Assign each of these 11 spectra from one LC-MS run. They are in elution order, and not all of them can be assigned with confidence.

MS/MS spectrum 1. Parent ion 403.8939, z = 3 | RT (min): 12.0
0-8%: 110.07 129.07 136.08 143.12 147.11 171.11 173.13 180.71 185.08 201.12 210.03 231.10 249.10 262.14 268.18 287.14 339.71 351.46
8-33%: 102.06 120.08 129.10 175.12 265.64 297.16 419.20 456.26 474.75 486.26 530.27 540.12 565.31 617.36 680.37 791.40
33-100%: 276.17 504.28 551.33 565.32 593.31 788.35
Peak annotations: 175.12: y1+, 504.28: y4+, 617.36: y5+, 171.11: b2+, 456.26: b4+, 593.31: b5+, 297.16: b5++, 287.14: y2-NH3+, 486.26: y4-H2O+, 143.12: a2+, 565.32: a5+, 173.13: TV-CO internal, 201.12: TV internal, 102.06: E immonium, 110.07: H immonium
Plausible peptides: {"GLREHITVER": "high, 99%"}
Elemental formula: C51H88N18O16

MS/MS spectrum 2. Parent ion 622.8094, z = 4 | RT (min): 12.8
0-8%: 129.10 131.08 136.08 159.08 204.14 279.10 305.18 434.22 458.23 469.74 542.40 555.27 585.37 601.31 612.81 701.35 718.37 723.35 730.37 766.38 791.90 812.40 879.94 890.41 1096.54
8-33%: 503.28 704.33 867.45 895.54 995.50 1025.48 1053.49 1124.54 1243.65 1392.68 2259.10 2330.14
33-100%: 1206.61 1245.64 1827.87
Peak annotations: 204.14: y2+, 305.18: y3+, 503.28: y5+, 1206.61: y11+, 1392.68: y13+, 2259.10: y24+, 2330.14: y25+, 159.08: b2+, 1096.54: b14+, 129.10: y1-H2O+, 723.35: y14-H2O++, 131.08: a2+, 704.33: PSFTRD internal
Plausible peptides: {"SAAGVRPAGSGGGAGEPSFTRDPTTGK": "fairly high, 90%"}
Elemental formula: C103H166N34O38 | Protein match: Uncharacterized protein (CHLRE_19g751197v5, A0A2K3CNG0) | Organism: Chlamydomonas reinhardtii

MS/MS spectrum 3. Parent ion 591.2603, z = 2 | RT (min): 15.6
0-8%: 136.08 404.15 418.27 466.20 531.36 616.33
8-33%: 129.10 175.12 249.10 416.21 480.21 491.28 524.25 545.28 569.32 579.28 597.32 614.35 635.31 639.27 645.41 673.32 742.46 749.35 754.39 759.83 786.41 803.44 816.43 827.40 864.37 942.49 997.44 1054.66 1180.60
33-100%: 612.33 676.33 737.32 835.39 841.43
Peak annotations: 480.21: y4+, 579.28: y5+, 676.33: y6+, 129.10: y1-H2O+, 416.21: y4-CH4SO+, 612.33: y6-CH4SO+, 816.43: y8-CH4SO+
Plausible peptides: {"GEDGFPVM[Oxidation]EGK": "fairly high, 90%"}
Elemental formula: C50H76N12O19S | Protein match: Uncharacterized protein (CHLRE_01g054850v5, A0A2K3E8A6) | Organism: Chlamydomonas reinhardtii

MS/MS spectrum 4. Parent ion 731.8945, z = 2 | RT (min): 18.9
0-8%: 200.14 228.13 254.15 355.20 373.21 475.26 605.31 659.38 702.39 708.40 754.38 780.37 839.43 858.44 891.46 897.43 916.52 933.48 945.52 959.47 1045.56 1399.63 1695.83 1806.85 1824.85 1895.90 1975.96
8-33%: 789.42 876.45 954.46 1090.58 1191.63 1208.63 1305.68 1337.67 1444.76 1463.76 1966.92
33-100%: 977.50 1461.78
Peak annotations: 475.26: y4+, 702.39: y6+, 789.42: y7+, 876.45: y8+, 977.50: y9+, 1090.58: y10+, 1191.63: y11+, 373.21: b4+, 858.44: y8-H2O+, 254.15: b3-H2O+, 355.20: b4-H2O+, 200.14: QV-CO internal, 228.13: QV internal
Plausible peptides: {"ASLTITSSQVTAQR": "high, 99%"}
Elemental formula: C60H107N19O23 | Protein match: Uncharacterized protein (CHLRE_14g616700v5, A0A2K3CXM6) | Organism: Chlamydomonas reinhardtii

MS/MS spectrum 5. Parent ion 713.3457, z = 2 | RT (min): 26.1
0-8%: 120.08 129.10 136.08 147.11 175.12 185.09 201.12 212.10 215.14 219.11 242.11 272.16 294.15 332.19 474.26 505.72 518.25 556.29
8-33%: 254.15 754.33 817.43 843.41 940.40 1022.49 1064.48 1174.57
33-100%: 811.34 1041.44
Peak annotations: 175.12: y1+, 754.33: y7+, 811.34: y8+, 940.40: y9+, 1041.44: y10+, 272.16: b3+, 254.15: b3-H2O+, 215.14: TL internal, 120.08: F immonium
Plausible peptides: {"GTLITEGGGFC[Carbamidomethyl]GTR": "fairly high, 90%"}
Elemental formula: C59H96N18O21S | Protein match: NAD(P)-binding domain-containing protein (CHLRE_06g274650v5, A0A2K3DNJ3) | Organism: Chlamydomonas reinhardtii

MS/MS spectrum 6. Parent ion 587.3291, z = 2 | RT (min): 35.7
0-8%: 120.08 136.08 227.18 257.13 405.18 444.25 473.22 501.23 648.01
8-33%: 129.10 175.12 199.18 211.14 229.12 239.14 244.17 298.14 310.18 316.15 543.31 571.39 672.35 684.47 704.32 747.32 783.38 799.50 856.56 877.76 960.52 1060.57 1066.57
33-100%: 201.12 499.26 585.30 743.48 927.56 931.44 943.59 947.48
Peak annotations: 244.17: y2+, 444.25: y4+, 543.31: y5+, 672.35: y6+, 947.48: y8+, 1060.57: y9+, 227.18: b2+, 129.10: y1-H2O+, 783.38: y7-NH3+, 199.18: a2+, 298.14: AEP internal, 405.18: FQE internal, 120.08: F immonium
Plausible peptides: {"ILFQEVAEPK": "high, 99%"}
Elemental formula: C55H88N12O16 | Protein match: Putative rRNA methyltransferase (CHLRE_12g529500v5, A0A2K3D4Q6) | Organism: Chlamydomonas reinhardtii

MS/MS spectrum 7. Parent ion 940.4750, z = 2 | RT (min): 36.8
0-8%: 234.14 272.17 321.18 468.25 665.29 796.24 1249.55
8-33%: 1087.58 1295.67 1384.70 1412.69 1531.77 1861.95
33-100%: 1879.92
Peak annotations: 234.14: y2+, 321.18: y3+, 468.25: y4+, 1295.67: y12+, 1412.69: b14+, 1384.70: a14+
Plausible peptides: {"[Gln->pyro-Glu]-QASSEVSLRPTSSVFSSK": "low, 60%"}

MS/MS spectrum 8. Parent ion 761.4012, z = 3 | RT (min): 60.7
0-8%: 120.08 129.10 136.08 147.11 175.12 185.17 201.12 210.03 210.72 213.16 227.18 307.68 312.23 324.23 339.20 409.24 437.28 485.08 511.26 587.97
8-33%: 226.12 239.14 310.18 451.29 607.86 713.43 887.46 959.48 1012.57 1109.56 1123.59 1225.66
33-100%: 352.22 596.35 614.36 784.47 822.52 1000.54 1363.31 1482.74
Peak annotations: 175.12: y1+, 614.36: y6+, 307.68: y6++, 713.43: y7+, 784.47: y8+, 1012.57: y10+, 213.16: b2+, 312.23: b3+, 1123.59: b12+, 596.35: y6-H2O+, 185.17: a2+, 226.12: AGP internal, 339.20: AVPA internal
Plausible peptides: {"VLVLEAGPTGDAM[Oxidation]EVAVPAGITR": "fairly high, 90%"}
Elemental formula: C99H168N26O33S | Protein match: Fatty acid photodecarboxylase, chloroplastic (FAP, A8JHB7) | Organism: Chlamydomonas reinhardtii

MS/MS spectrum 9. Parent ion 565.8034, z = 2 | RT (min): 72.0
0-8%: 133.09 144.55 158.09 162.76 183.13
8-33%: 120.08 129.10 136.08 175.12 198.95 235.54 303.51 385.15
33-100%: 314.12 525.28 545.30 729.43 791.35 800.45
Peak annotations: 175.12: y1+, 545.30: y4+, 729.43: y6+, 800.45: y7+, 158.09: y1-NH3+
Plausible peptides: {"C[Carbamidomethyl]AVAALEQLR": "fairly high, 90%"}
Elemental formula: C47H83N15O15S

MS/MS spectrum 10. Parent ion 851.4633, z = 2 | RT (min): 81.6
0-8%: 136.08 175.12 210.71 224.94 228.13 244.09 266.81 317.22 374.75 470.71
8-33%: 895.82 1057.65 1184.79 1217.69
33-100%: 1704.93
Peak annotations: 317.22: y3+, 1057.65: y11+, 1217.69: y12+, 228.13: b2+
Plausible peptides: {"LNEGAC[Carbamidomethyl]SATLLALAGLK": "fairly high, 90%"}
Elemental formula: C73H128N20O24S | Protein match: Porphobilinogen deaminase, chloroplastic (CHLRE_16g663900v5, A8JFB1) | Organism: Chlamydomonas reinhardtii

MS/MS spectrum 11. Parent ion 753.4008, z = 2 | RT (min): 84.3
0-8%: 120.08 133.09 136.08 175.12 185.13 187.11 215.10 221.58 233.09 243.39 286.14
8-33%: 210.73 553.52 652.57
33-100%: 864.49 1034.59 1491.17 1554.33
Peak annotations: 175.12: y1+, 864.49: y8+, 1034.59: y10+, 215.10: b2+, 286.14: b3+, 187.11: a2+, 136.08: Y immonium
Plausible peptides: {"DVADAAVALAYLGTR": "fairly high, 90%"}
Elemental formula: C66H108N18O22 | Protein match: Uncharacterized protein (CHLRE_09g415550v5, A8J4Z4) | Organism: Chlamydomonas reinhardtii

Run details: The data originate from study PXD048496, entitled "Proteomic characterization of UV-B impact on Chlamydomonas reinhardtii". The sample analysed here came from Chlamydomonas reinhardtii. Recorded for this sample: material: cells, membrane-enriched pellet; treatment: control (UV-B blocked); time: 16 h; medium: High Salt Medium. The protein sample was treated with trypsin for digestion. MS used: Q Exactive HF.